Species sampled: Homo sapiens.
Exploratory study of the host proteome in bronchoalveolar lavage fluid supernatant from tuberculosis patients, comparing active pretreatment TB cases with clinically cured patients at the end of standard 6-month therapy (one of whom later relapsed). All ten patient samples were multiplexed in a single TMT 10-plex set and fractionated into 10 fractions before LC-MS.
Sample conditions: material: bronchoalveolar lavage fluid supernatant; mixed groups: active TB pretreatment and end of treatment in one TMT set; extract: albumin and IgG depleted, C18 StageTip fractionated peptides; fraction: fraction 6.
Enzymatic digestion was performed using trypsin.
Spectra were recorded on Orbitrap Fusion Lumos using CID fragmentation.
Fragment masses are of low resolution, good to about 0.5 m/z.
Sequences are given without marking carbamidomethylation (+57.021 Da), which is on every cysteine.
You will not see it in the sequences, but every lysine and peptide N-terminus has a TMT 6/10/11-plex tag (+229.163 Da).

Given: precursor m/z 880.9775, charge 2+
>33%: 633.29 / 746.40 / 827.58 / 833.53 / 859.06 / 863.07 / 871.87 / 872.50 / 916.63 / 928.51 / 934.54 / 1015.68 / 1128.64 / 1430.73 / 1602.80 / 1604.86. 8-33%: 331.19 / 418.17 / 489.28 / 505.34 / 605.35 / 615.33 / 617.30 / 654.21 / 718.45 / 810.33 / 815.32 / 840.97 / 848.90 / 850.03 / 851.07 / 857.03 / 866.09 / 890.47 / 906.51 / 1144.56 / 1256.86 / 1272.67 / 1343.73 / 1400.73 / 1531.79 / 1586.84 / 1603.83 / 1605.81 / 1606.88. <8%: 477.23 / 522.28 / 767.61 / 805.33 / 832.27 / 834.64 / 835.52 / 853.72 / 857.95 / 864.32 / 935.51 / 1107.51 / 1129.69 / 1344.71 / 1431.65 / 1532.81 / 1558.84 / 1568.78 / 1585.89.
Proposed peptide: TSSQLSTPLQQWR
Match confidence: 99%
Elemental formula: C74[13C]4H126N21[15N]O24
Calculated monoisotopic mass: 1759.9420 Da
Explained intensity: 58%
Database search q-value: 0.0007
Stretches of unproven order: P8-L9
Matched peaks:
331.19 → b1
418.17 → b2
477.23 → a3
489.28 → y3
505.34 → b3
605.35 → a4
615.33 → b4-H2O
617.30 → y4
633.29 → b4
718.45 → a5
746.40 → b5
827.58 → y6
833.53 → b6
834.64 → b6 isotope
871.87 → precursor-H2O^2
906.51 → a7
928.51 → y7
934.54 → b7
935.51 → b7 isotope
1015.68 → y8
1128.64 → y9
1129.69 → y9 isotope
1144.56 → b9
1256.86 → y10
1272.67 → b10
1343.73 → y11
1344.71 → y11 isotope
1400.73 → b11
1430.73 → y12
1431.65 → y12 isotope
1558.84 → a12
1568.78 → b12-H2O
1586.84 → b12